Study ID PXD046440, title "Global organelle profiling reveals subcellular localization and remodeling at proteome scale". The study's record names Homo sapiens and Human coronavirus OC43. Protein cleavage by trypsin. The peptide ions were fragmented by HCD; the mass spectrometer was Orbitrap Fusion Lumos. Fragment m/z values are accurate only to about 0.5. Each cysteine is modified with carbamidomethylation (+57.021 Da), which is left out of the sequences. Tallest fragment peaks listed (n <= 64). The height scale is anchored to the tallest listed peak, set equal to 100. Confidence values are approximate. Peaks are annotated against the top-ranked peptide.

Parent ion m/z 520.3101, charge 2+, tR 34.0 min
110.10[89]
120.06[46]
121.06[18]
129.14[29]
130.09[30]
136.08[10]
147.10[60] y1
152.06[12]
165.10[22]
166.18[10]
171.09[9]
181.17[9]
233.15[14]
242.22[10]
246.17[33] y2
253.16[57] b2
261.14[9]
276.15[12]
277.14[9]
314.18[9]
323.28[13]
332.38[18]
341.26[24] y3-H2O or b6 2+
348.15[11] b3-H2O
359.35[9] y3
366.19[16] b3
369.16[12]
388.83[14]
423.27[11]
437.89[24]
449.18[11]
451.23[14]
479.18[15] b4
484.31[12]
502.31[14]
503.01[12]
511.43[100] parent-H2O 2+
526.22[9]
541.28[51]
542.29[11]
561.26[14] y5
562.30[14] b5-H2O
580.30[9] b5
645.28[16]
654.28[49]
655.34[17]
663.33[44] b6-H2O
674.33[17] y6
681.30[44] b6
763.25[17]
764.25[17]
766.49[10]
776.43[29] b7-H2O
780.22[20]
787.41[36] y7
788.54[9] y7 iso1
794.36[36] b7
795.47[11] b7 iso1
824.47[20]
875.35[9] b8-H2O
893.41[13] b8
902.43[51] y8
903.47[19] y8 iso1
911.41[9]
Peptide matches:
* HDLLTTLVK (99%)
Modified residues: none
Theoretical neutral mass: 1038.6073 Da
Mass error: -1.6 ppm
Bond coverage: 8 of 8
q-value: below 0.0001
Precursor neutral mass: 1038.606 Da